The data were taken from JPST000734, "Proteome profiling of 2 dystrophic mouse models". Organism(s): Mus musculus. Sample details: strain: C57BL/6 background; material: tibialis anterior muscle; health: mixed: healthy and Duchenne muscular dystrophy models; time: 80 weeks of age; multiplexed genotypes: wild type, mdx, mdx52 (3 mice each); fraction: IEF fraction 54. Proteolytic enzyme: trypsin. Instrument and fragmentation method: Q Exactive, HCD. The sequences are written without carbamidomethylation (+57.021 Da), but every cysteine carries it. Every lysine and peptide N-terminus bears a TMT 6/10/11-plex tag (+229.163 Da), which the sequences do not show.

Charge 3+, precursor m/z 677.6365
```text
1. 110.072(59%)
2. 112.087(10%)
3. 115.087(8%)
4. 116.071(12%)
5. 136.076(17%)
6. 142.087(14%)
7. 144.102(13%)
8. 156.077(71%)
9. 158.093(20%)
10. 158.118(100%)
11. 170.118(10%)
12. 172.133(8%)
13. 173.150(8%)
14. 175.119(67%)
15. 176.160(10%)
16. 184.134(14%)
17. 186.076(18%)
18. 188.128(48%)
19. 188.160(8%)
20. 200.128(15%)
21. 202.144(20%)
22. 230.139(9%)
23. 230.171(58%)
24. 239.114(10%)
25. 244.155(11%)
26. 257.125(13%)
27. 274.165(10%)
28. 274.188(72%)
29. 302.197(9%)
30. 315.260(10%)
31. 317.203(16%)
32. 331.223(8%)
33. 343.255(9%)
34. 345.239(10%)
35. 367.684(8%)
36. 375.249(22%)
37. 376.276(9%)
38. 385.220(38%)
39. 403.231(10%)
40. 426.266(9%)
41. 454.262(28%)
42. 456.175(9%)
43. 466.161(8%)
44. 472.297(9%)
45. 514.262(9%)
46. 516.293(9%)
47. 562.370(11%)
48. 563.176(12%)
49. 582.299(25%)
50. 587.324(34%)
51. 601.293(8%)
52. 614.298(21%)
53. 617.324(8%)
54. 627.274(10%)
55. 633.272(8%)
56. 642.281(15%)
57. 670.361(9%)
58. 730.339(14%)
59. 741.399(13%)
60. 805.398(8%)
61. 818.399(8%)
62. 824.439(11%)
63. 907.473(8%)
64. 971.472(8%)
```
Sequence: SHYSNIEANESEEVR plus a calcium ion in place of two protons (+37.947 Da), site not determined
Estimated confidence: highly likely, 90%
Protein: Calpain small subunit 1 (Capns1, O88456)
Protein positions: 85-99
Observed mass: 2029.888 Da
Matched peaks: y2 (274.188) | y1 (175.119) | imm H (110.072) | cleaved tag (230.171) | y3-H2O (385.220) | b2 (454.262) | y1-NH3 (158.093) | imm Y (136.076) | b1 (317.203) | b9++ (642.281) | y6-H2O (730.339) | y3 (403.231) | imm R-NH3 (112.087) | a2 (426.266) | y4-H2O (514.262) | b5 (818.399) | y5-H2O (601.293) | internal NIE(ca)A (466.161) | b3 (617.324) | b9-H2O++ (633.272)